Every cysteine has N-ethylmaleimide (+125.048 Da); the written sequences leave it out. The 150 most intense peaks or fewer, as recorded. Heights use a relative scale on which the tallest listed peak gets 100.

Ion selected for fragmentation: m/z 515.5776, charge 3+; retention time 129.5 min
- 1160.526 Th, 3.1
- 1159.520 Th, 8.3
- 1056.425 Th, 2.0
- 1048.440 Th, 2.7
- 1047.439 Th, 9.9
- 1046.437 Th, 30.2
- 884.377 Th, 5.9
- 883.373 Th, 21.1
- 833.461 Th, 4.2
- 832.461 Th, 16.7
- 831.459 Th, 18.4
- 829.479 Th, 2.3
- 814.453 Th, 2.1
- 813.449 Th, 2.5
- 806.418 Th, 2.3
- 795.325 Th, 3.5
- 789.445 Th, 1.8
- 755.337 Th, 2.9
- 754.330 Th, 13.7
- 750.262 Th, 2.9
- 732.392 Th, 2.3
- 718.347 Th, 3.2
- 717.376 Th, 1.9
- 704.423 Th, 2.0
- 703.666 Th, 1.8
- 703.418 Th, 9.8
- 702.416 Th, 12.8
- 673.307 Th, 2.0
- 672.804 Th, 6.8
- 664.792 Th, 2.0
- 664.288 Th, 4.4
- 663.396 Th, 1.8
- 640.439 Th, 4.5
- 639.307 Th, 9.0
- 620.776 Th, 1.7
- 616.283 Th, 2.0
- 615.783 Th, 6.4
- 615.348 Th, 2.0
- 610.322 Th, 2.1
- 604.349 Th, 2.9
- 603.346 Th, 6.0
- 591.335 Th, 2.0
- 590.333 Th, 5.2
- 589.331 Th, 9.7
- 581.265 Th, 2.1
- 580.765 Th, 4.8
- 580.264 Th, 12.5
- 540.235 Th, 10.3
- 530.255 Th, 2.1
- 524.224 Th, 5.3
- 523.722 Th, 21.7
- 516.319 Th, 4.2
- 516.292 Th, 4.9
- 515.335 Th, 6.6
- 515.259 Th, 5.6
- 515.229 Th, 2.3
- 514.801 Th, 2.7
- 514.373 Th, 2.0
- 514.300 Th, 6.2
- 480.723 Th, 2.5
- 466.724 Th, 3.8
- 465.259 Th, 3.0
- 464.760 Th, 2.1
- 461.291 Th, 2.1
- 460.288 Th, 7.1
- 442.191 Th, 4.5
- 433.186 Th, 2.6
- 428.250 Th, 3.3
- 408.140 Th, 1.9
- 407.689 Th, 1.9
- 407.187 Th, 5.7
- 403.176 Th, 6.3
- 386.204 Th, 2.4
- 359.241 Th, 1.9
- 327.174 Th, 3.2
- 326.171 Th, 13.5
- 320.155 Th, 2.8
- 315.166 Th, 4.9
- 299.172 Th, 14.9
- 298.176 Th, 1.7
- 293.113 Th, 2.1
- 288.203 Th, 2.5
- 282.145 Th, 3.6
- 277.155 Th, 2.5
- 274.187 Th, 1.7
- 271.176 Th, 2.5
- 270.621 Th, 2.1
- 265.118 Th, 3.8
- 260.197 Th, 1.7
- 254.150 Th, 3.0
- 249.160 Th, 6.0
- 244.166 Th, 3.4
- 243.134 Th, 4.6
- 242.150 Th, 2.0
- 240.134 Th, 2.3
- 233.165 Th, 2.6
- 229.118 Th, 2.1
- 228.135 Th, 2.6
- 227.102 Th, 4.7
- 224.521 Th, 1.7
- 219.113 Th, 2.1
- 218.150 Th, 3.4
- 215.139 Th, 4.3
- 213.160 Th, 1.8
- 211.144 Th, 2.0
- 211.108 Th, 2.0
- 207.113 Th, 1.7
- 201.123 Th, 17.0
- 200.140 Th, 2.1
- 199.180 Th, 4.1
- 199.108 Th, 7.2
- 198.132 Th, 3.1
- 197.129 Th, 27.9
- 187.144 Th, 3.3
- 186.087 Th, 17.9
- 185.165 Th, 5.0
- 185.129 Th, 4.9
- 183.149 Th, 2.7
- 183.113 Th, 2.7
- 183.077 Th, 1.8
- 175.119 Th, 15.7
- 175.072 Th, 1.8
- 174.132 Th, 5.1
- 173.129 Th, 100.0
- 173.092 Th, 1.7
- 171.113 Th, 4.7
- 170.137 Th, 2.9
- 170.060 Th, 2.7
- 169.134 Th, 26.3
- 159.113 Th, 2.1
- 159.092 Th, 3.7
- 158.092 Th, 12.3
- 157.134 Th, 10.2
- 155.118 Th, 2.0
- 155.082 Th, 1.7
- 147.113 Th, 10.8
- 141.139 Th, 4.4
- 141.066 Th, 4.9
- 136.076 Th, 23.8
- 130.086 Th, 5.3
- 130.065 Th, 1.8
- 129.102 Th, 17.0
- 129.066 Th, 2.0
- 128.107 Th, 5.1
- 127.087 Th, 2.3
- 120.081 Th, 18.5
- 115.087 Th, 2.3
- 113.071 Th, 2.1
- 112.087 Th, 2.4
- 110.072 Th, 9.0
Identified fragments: 175.119 y1+ +R, 403.176 y2+ +C, 540.235 y3+ +H, 270.621 y3++, 639.307 y4+ +V, 320.155 y4++, 754.330 y5+ +D, 883.373 y6+ +E, 442.191 y6++, 1046.437 y7+ +Y, 523.722 y7++, 1159.520 y8+ +L, 580.264 y8++, 615.783 y9++ +A, 672.804 y10++ +N, 201.123 b2+ +SL, 315.166 b3+ +N, 386.204 b4+ +A, 158.092 y1-NH3+, 433.186 y6-H2O++, 664.288 y10-NH3++, 183.113 b2-H2O+, 173.129 a2+, 157.134 internal-AL-CO, 185.129 internal-AL, 186.087 internal-NA, 200.140 internal-LN-CO, 228.135 internal-LN, 249.160 internal-LY-CO, 265.118 internal-YE-CO, 277.155 internal-LY, 293.113 internal-YE, 299.172 internal-LNA, 408.140 internal-YED, 110.072 immonium H, 112.087 immonium R-NH3, 136.076 immonium Y, 174.132 a2+ isotope, 524.224 y7++ isotope, 580.765 y8++ isotope, 581.265 y8++ 2nd isotope, 616.283 y9++ isotope, 664.792 y10-NH3++ isotope, 673.307 y10++ isotope, 755.337 y5+ isotope, 884.377 y6+ isotope, 1047.439 y7+ isotope, 1048.440 y7+ 2nd isotope, 1160.526 y8+ isotope
Candidate peptides:
1. SLNALYEDVHCR - 99%
Elemental formula: C66H101N19O22S | Precursor mass error: +1.3 ppm | Bond coverage: 10 of 11 | Neutral mass: 1543.711 Da | Order taken from the database: S1-L2

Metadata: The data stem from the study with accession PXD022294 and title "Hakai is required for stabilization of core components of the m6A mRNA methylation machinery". Organism of origin: Drosophila melanogaster. Sample details: strain: S2R+; material: cells; genotype: control knockdown (lacZ dsRNA). Enzymatic digestion was performed using trypsin. Measured on Q Exactive Plus (HCD).